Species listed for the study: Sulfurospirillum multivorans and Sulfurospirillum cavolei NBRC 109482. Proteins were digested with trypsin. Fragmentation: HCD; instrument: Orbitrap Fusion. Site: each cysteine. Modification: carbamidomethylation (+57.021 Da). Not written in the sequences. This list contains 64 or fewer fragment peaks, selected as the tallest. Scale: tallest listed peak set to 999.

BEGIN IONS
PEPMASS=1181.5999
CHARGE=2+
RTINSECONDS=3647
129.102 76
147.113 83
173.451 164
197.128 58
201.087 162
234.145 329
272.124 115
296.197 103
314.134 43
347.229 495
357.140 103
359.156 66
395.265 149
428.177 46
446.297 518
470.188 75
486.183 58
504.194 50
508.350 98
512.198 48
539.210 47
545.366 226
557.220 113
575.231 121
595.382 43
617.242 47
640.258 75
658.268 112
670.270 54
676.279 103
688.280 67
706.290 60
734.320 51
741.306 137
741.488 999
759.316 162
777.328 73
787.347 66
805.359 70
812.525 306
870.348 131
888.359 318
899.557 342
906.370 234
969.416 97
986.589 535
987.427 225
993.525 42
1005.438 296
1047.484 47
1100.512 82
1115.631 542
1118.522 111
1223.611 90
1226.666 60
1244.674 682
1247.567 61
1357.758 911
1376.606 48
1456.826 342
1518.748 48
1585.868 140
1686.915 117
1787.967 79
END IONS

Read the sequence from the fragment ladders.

Converting the precursor at m/z 1181.5999 (2+) to neutral mass gives 2361.185 Da.

For the y series, read from the C-terminus and start from water plus a proton (19.018):
y1 147.113: +128.095 = K
y2 234.145: +87.032 = S
y3 347.229: +113.084 = L/I
y4 446.297: +99.068 = V
y5 545.366: +99.069 = V
y7 741.488: +196.122 = possibly P + V (order not shown)
y8 812.525: +71.037 = A
y9 899.557: +87.032 = S
y10 986.589: +87.032 = S
y11 1115.631: +129.042 = E
y12 1244.674: +129.043 = E
y13 1357.758: +113.084 = L/I
y14 1456.826: +99.068 = V
y15 1585.868: +129.042 = E
y16 1686.915: +101.047 = T
y17 1787.967: +101.052 = T
The gap from the last y ion to the whole peptide (MH+) is 574.23, which corresponds to a gap, left open

Starting from a proton (1.007), the b series reads from the N-terminus:
b2 201.087: +200.080 = possibly A + E (order not shown)
b3 272.124: +71.037 = A
b4 359.156: +87.032 = S
b6 575.231: +216.075 = possibly D + T, or E + S (order not shown)
b7 676.279: +101.048 = T
b8 777.328: +101.049 = T
b9 906.370: +129.042 = E
b10 1005.438: +99.068 = V
b11 1118.522: +113.084 = L/I
b12 1247.567: +129.045 = E
b13 1376.606: +129.039 = E

From these steps alone: [200.080]AS[216.075]TTEVLEESSA[196.122]VVLSK. Mass does not tell L from I, so L stands for either.

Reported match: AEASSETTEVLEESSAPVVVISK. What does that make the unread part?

200.080 = AE (calculated 200.080)
216.075 = SE (calculated 216.075)
196.122 = PV (calculated 196.121)
Calculated mass 2361.180 Da; observed 2361.185 Da.

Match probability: 99%
Fragment assignments:
129.10  y1-H2O
147.11  y1
197.13  internal-PV
201.09  b2
234.15  y2
272.12  b3
296.20  internal-PVV
347.23  y3
359.16  b4
395.27  internal-PVVV
428.18  b5-H2O
446.30  y4
508.35  internal-PVVVI
545.37  y5
557.22  b6-H2O
575.23  b6
595.38  internal-PVVVIS
658.27  b7-H2O
676.28  b7
741.49  y7
759.32  b8-H2O
777.33  b8
812.53  y8
888.36  b9-H2O
899.56  y9
906.37  b9
986.59  y10
987.43  b10-H2O
993.53  y19-H2O^2+
1005.44  b10
1100.51  b11-H2O
1115.63  y11
1118.52  b11
1226.67  y12-H2O
1244.67  y12
1247.57  b12
1357.76  y13
1376.61  b13
1456.83  y14
1585.87  y15
1686.92  y16
1787.97  y17